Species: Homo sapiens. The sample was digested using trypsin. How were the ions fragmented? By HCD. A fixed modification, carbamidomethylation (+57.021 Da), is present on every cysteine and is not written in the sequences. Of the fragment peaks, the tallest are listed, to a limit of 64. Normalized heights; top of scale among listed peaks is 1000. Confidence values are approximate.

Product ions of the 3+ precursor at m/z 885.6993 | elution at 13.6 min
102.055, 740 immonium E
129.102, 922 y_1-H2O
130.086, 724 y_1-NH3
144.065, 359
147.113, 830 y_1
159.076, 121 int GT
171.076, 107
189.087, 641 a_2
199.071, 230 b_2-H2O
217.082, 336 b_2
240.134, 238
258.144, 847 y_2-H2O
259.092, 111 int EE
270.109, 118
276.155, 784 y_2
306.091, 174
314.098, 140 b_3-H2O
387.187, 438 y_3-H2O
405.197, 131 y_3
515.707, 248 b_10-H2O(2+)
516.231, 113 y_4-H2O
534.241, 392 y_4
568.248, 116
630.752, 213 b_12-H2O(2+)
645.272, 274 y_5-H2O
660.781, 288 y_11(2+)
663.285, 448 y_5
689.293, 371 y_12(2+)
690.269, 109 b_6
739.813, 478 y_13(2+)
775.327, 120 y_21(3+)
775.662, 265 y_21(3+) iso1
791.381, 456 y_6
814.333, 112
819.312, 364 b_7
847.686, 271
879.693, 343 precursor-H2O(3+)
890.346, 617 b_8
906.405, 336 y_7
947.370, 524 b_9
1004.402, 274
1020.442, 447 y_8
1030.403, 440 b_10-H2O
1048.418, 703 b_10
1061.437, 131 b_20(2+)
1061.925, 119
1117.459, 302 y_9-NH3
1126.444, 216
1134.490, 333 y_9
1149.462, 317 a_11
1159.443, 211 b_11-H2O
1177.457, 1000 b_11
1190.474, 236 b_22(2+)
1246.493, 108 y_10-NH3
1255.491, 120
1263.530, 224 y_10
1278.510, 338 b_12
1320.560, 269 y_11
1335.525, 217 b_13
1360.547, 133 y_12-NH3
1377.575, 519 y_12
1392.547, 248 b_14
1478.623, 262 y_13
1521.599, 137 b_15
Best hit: DTDSDREAGTETGGENNDKEEEEK - 99%
Formula: C101H159N31O53; Share of listed intensity explained: 90%; Cleavages seen: 20 of 23; Source protein: Histone-lysine N-methyltransferase EZH2 (EZH2, Q15910); Species: Homo sapiens; Residues whose order the peaks leave open: D1-T2, S4-R6